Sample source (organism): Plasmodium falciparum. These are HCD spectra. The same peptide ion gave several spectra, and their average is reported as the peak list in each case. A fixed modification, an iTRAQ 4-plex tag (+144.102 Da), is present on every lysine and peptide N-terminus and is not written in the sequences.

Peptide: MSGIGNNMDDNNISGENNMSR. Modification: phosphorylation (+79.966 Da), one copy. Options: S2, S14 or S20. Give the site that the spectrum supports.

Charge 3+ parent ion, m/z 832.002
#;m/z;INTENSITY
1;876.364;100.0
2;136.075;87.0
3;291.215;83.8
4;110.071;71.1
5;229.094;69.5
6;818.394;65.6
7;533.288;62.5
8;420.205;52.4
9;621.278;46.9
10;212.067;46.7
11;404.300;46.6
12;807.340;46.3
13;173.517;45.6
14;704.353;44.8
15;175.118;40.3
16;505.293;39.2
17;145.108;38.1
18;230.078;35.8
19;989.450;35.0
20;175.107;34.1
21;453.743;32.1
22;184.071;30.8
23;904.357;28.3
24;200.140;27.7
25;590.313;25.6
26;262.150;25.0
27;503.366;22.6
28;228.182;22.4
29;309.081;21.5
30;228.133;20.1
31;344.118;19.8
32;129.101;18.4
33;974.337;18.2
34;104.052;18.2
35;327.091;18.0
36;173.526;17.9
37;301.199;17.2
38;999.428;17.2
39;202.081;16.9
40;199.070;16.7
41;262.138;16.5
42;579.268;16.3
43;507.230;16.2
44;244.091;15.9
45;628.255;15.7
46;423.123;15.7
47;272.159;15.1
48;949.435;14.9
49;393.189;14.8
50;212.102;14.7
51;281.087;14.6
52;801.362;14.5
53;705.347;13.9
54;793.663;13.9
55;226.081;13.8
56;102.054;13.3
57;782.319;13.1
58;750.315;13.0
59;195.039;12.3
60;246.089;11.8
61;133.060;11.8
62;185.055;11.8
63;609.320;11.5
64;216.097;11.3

S14 accounts for y2 at 262.150, y5 at 621.278 and y7 at 807.340, which S20 cannot do. S14 fits b3 at 420.205, b4 at 533.288 and b7 at 818.394; the alternative, S2, fails to. Modified at S14: MSGIGNNMDDNNIS(ph)GENNMSR.

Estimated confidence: 99%
Explained peaks: 876.364 is y8-H3PO4; 818.394 is b7; 533.288 is b4; 420.205 is b3; 621.278 is y5; 807.340 is y7; 704.353 is b6; 175.118 is y1; 505.293 is a4; 145.108 is intact tag; 989.450 is y9-H3PO4; 590.313 is b5; 262.150 is y2; 228.133 is GIG internal; 344.118 is DNN internal; 974.337 is y8; 104.052 is Imm-M; 507.230 is y4; 949.435 is b8; 393.189 is y3; 801.362 is b7-NH3; 705.347 is b6 isotope; 102.054 is Imm-E; 750.315 is y6